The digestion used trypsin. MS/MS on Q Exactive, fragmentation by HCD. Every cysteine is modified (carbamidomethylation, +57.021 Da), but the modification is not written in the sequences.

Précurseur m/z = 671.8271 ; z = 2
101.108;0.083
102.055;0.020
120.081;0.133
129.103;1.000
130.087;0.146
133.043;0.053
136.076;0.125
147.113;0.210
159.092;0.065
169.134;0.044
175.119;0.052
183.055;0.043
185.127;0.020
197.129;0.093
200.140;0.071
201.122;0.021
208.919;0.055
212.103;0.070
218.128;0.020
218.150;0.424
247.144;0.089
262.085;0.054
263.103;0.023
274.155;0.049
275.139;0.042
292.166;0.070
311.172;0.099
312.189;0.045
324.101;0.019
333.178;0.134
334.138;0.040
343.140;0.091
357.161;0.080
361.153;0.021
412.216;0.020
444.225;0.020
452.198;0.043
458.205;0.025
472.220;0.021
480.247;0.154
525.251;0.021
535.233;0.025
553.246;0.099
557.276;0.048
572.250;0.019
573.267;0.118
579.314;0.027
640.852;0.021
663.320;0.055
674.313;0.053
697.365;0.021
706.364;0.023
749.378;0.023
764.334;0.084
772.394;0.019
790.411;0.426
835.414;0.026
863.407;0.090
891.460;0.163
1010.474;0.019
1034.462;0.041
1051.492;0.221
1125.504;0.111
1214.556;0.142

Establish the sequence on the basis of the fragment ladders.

Precursor record: m/z 671.8271 | charge 2+ | neutral mass 1341.640 Da.

y series, C-terminal end first, starting from the mass of water plus a proton (19.018):
y1 147.113: +128.095 = K
y2 218.150: +71.037 = A
y3 333.178: +115.028 = D
y4 480.247: +147.069 = F
y5 579.314: +99.067 = V
y7 790.411: +211.097 = possibly N + P (order not shown)
y8 891.460: +101.049 = T
y9 1051.492: +160.032 = C(+57.02)
y10 1214.556: +163.064 = Y
From the last y ion up to MH+: 128.09 = K

b ladder, starting at 1.007 for a proton, read from the N-terminus:
b2 292.166: +291.159 = possibly K + Y (order not shown)
b3 452.198: +160.032 = C(+57.02)
b4 553.246: +101.048 = T
b6 764.334: +211.088 = possibly N + P (order not shown)
b7 863.407: +99.073 = V
b8 1010.474: +147.067 = F
b9 1125.504: +115.030 = D
Last b ion to MH+ minus water: 199.13 = possibly A + K (order not shown)

Partial sequence: KYCT<211.088>VFDAK.

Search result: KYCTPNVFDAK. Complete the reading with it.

PN accounts for the 211.088 gap (calc. 211.096).
Peptide mass: 1341.639 Da (calculated).

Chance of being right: 0.99
Assignments: 129.103 y1-H2O | 790.411 y7 | 218.150 y2 | 1051.492 y9 | 147.113 y1 | 891.460 y8 | 480.247 y4 | 130.087 y1-NH3 | 1214.556 y10 | 333.178 y3 | 120.081 immonium F | 136.076 immonium Y | 573.267 int PNVFD | 1125.504 b9 | 311.172 int PNV | 553.246 b4 | 863.407 b7 | 247.144 int VF | 764.334 b6 | 101.108 a1 | 200.140 y2-H2O | 292.166 b2 | 212.103 int PN | 663.320 parent-NH3²⁺ | 262.085 int CT | 133.043 immonium C(cam) | 274.155 b2-H2O | 452.198 b3 | 275.139 b2-NH3 | 1034.462 y9-NH3 | 334.138 int FDA | 579.314 y5 | 835.414 a7 | 535.233 b4-H2O | 263.103 int FD | 201.122 y2-NH3 | 525.251 a4 | 324.101 int YC | 1010.474 b8 | 772.394 y7-H2O